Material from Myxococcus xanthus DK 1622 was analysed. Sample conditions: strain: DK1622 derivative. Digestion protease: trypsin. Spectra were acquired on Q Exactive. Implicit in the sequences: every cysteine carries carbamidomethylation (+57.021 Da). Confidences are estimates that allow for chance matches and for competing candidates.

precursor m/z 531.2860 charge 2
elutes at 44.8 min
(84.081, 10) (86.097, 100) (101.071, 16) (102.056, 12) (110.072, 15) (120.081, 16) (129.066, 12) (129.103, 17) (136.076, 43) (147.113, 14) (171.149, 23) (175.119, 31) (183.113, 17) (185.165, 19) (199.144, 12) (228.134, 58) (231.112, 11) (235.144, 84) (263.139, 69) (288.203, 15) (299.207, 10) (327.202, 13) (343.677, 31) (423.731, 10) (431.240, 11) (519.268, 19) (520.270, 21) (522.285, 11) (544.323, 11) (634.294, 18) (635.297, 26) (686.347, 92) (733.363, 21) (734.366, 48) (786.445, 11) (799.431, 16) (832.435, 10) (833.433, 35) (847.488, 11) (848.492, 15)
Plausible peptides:
#1 YVIPGDEIR - 0.99
Modified residues: none | Chemical formula: C48H76N12O15 | Error: +2.0 ppm | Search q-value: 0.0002 | Source protein: Hsp33 family protein (MXAN_1073, Q1DDE0) | Taxon: Myxococcus xanthus | Measured neutral mass: 1060.557 Da
Marked peaks:
86.097 → Imm-L/I
102.056 → Imm-E
136.076 → Imm-Y
175.119 → y1
235.144 → a2
263.139 → b2
288.203 → y2
343.677 → y6^2
522.285 → p-H2O^2
686.347 → y6
799.431 → y7